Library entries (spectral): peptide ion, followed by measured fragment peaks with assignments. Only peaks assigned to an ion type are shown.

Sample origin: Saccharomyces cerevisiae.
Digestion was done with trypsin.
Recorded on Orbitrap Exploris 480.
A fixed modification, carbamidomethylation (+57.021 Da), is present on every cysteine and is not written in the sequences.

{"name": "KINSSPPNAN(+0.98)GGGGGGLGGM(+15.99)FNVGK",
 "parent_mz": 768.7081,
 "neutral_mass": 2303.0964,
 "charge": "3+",
 "peakList": [[120.081, 9, "imm. F"], [129.102, 33, "y1-H2O"], [143.118, 7, "int(GL-CO)"], [147.113, 13, "y1"], [171.113, 13, "int(GL)"], [186.088, 9, "int(NA)"], [186.124, 12, "y2-H2O"], [204.134, 48, "y2"], [262.086, 8, "int(GGM(+15.99))"], [303.204, 20, "y3"], [309.156, 11, "int(PPN)"], [314.179, 11, "b6++"], [380.193, 10, "int(PPNA)"], [417.247, 16, "y4"], [502.299, 8, "a5"], [512.286, 20, "b5-H2O"], [530.293, 40, "b5"], [564.314, 15, "y5"], [589.277, 7, "b13-H2O++"], [627.344, 12, "b6"], [674.815, 7, "b16-H2O++"], [675.305, 7, "b16-NH3++"], [761.393, 47, "y8-CH4SO"], [825.391, 100, "y8"], [838.452, 19, "b8"], [855.916, 16, "y20-CH4SO++"], [874.482, 8, "y9-CH4SO"], [887.913, 18, "y20++"], [909.476, 23, "b9"], [922.436, 8, "y21-H2O++"], [931.495, 7, "y10-CH4SO"], [938.474, 14, "y9"], [988.515, 9, "y11-CH4SO"], [995.500, 15, "y10"], [1024.495, 7, "b10"], [1052.522, 13, "y11"], [1109.541, 9, "y12"], [1223.593, 7, "y14"], [1280.613, 9, "y15"], [1281.627, 10, "y15 iso1"], [1331.628, 8, "y16-CH4SO"], [1366.630, 11, "b16"], [1395.638, 7, "y16"]]}
Confidence: 98%

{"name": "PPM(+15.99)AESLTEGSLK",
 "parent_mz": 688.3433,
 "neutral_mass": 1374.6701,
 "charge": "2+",
 "peakList": [[102.055, 5, "imm. E"], [129.103, 22, "y1-H2O"], [130.087, 10, "y1-NH3"], [147.113, 20, "y1"], [242.187, 5, "y2-H2O"], [260.198, 7, "y2"], [404.254, 6, "y4"], [478.233, 4, "b5-CH4SO"], [542.230, 6, "b5"], [591.292, 7, "y11++"], [607.819, 27, "y12-CH4SO++"], [634.339, 7, "y6"], [639.817, 45, "y12++"], [656.343, 100, "p-CH4SO++"], [679.336, 12, "p-H2O++"], [747.425, 6, "y7"], [834.463, 12, "y8"], [963.502, 12, "y9"], [1034.528, 22, "y10"], [1098.477, 6, "b11-H2O"], [1116.494, 4, "b11"], [1117.571, 14, "y11-CH4SO"], [1181.592, 7, "y11"], [1214.628, 13, "y12-CH4SO"]]}
Confidence: 99%